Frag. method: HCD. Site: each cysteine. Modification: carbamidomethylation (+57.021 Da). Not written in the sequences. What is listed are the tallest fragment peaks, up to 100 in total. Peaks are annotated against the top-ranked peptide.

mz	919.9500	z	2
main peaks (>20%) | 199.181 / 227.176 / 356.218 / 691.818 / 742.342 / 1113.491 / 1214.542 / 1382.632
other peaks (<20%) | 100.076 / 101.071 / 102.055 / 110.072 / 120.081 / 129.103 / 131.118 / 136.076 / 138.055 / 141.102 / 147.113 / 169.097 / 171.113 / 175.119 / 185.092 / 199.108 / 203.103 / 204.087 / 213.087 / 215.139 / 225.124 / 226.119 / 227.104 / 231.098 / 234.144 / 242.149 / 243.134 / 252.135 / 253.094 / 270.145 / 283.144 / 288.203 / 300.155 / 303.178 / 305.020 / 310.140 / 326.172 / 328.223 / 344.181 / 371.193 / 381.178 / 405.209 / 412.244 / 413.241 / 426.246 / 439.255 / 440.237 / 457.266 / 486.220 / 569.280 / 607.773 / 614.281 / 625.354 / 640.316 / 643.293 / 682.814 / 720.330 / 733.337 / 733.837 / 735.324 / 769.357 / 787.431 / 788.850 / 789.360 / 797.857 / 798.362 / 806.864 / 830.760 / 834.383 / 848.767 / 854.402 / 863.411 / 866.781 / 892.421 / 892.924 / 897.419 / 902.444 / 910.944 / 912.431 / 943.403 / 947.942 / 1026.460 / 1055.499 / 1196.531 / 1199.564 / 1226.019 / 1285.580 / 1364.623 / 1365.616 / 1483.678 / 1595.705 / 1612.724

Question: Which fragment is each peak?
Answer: 101.071 imm(Q), 102.055 imm(E), 110.072 imm(H), 141.102 int(PA-CO), 169.097 int(PA), 171.113 int(TP-CO), 175.119 y1, 199.108 int(TP), 199.181 a2, 203.103 int(ET-CO), 213.087 int(ET-H2O), 215.139 int(LE-CO), 225.124 int(LE-H2O), 227.176 b2, 231.098 int(ET), 243.134 int(LE), 252.135 int(TPA-H2O), 270.145 int(TPA), 303.178 y2, 326.172 int(LET-H2O), 328.223 a3, 344.181 int(LET), 356.218 b3, 371.193 int(TPAT), 439.255 b4-H2O, 440.237 y3, 457.266 b4, 486.220 int(PATSE), 569.280 y4, 607.773 y10++, 614.281 int(PATSEQ), 625.354 b6, 640.316 y5, 643.293 y11++, 682.814 y12-H2O++, 691.818 y12++, 733.337 y13-H2O++, 733.837 y13-NH3++, 742.342 y13++, 769.357 y6, 797.857 y14-H2O++, 798.362 y14-H2O++ isotope, 806.864 y14++, 854.402 y15-H2O++, 863.411 y15++, 897.419 y7, 910.944 precursor-H2O++, 1026.460 y8, 1113.491 y9, 1196.531 y10-H2O, 1214.542 y10, 1285.580 y11, 1364.623 y12-H2O, 1365.616 y12-NH3, 1382.632 y12, 1483.678 y13, 1595.705 y14-NH3, 1612.724 y14

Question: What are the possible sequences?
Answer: ILETPATSEQEAEHQR
Confidence: 0.99

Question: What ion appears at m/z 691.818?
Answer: m/z 691.818 is due to y12++, that is, the last 12 residues (PATSEQEAEHQR), charge 2+.